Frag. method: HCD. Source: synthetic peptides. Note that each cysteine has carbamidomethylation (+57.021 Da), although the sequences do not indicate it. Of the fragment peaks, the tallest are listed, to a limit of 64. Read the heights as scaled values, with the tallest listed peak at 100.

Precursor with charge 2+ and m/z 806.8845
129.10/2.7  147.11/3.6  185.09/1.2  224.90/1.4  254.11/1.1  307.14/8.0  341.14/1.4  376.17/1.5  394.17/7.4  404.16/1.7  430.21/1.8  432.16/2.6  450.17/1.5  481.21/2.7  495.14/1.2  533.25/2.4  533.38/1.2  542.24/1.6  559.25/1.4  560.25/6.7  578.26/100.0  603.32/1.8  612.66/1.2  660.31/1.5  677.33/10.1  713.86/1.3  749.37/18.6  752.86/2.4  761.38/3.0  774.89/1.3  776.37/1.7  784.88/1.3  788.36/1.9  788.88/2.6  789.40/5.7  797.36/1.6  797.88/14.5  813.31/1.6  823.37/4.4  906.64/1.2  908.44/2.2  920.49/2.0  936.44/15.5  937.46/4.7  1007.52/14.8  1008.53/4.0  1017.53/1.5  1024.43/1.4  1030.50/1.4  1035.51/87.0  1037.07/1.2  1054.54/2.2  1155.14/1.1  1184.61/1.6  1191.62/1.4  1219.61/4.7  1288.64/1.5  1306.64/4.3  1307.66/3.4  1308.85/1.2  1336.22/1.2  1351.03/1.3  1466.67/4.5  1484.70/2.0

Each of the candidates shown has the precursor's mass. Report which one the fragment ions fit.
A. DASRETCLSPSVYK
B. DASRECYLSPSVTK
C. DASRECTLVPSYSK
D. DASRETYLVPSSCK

DASRETYLVPSSCK, choice D. Per candidate, the matched b and y ions number 7 for A, 7 for B, 7 for C and 17 for D.

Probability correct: 0.99
Ion assignments: y1 147.11, y2 307.14, y3 394.17, y4 481.21, y5 578.26, y6 677.33, y9 1054.54, y12(2+) 713.86, y13(2+) 749.37, b4 430.21, b5 559.25, b7 823.37, b8 936.44, b9 1035.51, b11 1219.61, b12 1306.64, b13 1466.67, y1-H2O 129.10, y3-H2O 376.17, y5-H2O 560.25, y6-NH3 660.31, a9 1007.52, precursor-H2O(2+) 797.88, int. PS 185.09, int. PSSC 432.16